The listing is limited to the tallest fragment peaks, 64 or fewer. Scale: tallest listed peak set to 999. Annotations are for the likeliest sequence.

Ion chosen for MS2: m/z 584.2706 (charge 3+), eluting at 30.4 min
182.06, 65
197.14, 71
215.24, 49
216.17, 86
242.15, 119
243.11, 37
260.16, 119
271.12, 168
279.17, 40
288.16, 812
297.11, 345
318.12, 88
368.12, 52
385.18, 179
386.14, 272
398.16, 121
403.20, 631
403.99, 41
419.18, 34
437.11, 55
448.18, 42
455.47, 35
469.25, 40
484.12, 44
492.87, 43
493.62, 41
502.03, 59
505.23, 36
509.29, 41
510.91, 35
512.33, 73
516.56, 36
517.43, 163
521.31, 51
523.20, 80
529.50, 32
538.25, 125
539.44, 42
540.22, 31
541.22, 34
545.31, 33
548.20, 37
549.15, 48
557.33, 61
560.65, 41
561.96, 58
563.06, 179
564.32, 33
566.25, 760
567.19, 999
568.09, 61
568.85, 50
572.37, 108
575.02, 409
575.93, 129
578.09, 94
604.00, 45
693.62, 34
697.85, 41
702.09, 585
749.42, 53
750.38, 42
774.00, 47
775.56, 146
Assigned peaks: y3+ +DKW (448.18); y4+ +D (563.06); y6+ +SV (749.42); y10+++ (403.20); y12++ +PV (702.09); y13++ +M(ox) (775.56)
Sequence: SNM(ox)PVAKEESVDDKW
Estimated confidence: 85%
Next best: another sequence or form (15%)
Modifications: oxidation on M3
Chemical formula: C74H115N19O28S
Theoretical neutral mass: 1749.7880 Da
Bond coverage: 6 of 14
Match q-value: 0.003
Source protein: Glutamyl aminopeptidase (ENPEP, Q07075)
Protein positions: 257-271
Precursor neutral mass: 1749.790 Da
Order not fixed by the main ion series: S1-N2, P4-V5, A6-E9, S10-V11, D13-W15

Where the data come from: This one is from Homo sapiens. Sample details: method: Orbitrap Fusion Lumos, chymotrypsin digest, CID. Peptides were generated by digestion with chymotrypsin. Peptides were fragmented with CID. Fragment tolerance: 0.5 m/z.